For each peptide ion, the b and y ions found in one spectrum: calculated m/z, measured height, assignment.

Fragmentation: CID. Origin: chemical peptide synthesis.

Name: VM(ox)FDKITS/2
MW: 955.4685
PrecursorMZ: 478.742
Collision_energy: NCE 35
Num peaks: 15
207.098 17 y2
247.111 28 b2
320.182 1 y3
375.696 1 b6++
394.180 10 b3
426.220 86 b7++
429.207 17 y7++
448.277 5 y4
509.206 5 b4
563.304 10 y5
637.301 7 b5
710.372 100 y6
750.385 38 b6
851.433 25 b7
857.407 5 y7

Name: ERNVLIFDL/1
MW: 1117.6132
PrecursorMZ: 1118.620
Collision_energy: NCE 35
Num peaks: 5
612.346 2 b5
725.430 2 b6
872.499 6 b7
987.526 100 b8
989.578 22 y8

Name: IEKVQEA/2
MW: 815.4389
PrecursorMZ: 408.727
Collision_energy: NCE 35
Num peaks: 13
219.098 8 y2
243.134 48 b2
299.682 1 b5++
347.156 9 y3
352.185 3 y6++
364.203 51 b6++
371.229 3 b3
446.225 6 y4
470.297 7 b4
574.320 100 y5
598.356 23 b5
703.362 21 y6
727.398 12 b6

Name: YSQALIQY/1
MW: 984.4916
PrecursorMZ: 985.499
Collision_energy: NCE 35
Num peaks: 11
310.140 1 y2
379.161 6 b3
423.224 2 y3
450.198 6 b4
536.308 4 y4
563.282 36 b5
607.345 3 y5
676.366 100 b6
735.404 6 y6
804.425 63 b7
822.436 3 y7

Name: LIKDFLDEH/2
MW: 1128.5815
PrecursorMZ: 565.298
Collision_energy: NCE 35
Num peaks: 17
227.175 8 b2
285.119 16 y2
355.270 2 b3
400.146 11 y3
452.214 100 y7++
470.297 12 b4
487.763 1 b8++
508.756 21 y8++
513.230 8 y4
617.366 5 b5
660.299 21 y5
730.450 9 b6
775.326 45 y6
845.477 32 b7
903.421 46 y7
974.519 10 b8
1016.505 2 y8

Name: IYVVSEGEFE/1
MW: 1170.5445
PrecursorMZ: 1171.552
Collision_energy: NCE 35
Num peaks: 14
376.223 1 b3
424.171 1 y3
475.292 6 b4
481.193 4 y4
562.324 3 b5
610.235 9 y5
691.366 20 b6
697.268 46 y6
748.388 8 b7
796.336 22 y7
877.430 88 b8
895.404 13 y8
1024.499 100 b9
1058.468 8 y9

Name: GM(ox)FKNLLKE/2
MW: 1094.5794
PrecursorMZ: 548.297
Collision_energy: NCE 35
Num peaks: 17
205.064 5 b2
276.155 36 y2
352.133 5 b3
354.181 1 b6++
389.239 8 y3
446.269 12 y7++
474.770 6 b8++
480.228 6 b4
502.324 7 y4
519.786 4 y8++
594.270 2 b5
616.366 16 y5
707.354 14 b6
744.461 14 y6
820.439 100 b7
891.530 16 y7
948.534 5 b8

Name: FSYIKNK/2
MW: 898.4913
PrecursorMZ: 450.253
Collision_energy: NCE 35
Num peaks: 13
147.113 4 y1
235.108 34 b2
261.156 18 y2
333.203 49 y5++
377.200 40 b6++
389.251 25 y3
398.171 11 b3
502.335 43 y4
511.255 6 b4
639.350 2 b5
665.398 100 y5
752.430 35 y6
753.393 19 b6

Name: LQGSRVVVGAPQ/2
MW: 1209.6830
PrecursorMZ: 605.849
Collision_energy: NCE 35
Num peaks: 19
242.150 2 b2
244.129 63 y2
315.166 3 y3
370.724 2 b7++
372.188 14 y4
471.256 13 y5
484.288 2 b10++
532.814 15 b11++
542.305 2 b5
549.307 3 y11++
570.325 3 y6
641.373 3 b6
669.393 1 y7
740.441 19 b7
825.494 2 y8
839.510 51 b8
896.531 6 b9
967.568 100 b10
969.548 11 y10